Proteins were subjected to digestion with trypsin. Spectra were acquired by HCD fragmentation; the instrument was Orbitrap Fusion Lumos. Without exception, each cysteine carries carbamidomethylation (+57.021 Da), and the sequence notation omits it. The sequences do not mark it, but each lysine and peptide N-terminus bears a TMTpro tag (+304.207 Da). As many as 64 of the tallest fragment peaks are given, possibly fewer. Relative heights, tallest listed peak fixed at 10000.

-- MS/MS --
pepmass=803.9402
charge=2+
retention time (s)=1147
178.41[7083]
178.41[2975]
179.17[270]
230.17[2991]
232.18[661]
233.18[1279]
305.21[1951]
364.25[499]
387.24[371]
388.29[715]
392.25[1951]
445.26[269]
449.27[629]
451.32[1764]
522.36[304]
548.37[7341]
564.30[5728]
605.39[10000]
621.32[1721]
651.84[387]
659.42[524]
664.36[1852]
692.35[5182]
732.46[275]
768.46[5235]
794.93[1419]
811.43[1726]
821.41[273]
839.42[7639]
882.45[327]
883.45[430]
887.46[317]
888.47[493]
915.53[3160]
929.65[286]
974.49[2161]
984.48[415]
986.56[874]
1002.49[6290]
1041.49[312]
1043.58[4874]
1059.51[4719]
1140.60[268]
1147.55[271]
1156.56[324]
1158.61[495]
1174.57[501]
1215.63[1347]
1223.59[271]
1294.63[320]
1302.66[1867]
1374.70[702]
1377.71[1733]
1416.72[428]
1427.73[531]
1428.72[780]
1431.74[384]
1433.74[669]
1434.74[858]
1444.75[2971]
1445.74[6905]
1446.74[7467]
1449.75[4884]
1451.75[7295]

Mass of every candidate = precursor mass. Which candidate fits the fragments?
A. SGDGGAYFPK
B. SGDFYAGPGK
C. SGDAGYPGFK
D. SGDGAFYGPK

D: SGDGAFYGPK.

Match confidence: 99%
Peak annotations:
- 305.21: whole tag
- 364.25: a1
- 392.25: b1
- 449.27: b2
- 451.32: y1
- 548.37: y2
- 564.30: b3
- 605.39: y3
- 621.32: b4
- 664.36: a5
- 692.35: b5
- 768.46: y4
- 794.93: precursor-H2O^2+
- 811.43: a6
- 821.41: b6-H2O
- 839.42: b6
- 915.53: y5
- 974.49: a7
- 984.48: b7-H2O
- 986.56: y6
- 1002.49: b7
- 1041.49: b8-H2O
- 1043.58: y7
- 1059.51: b8
- 1140.60: y8-H2O
- 1156.56: b9
- 1158.61: y8
- 1215.63: y9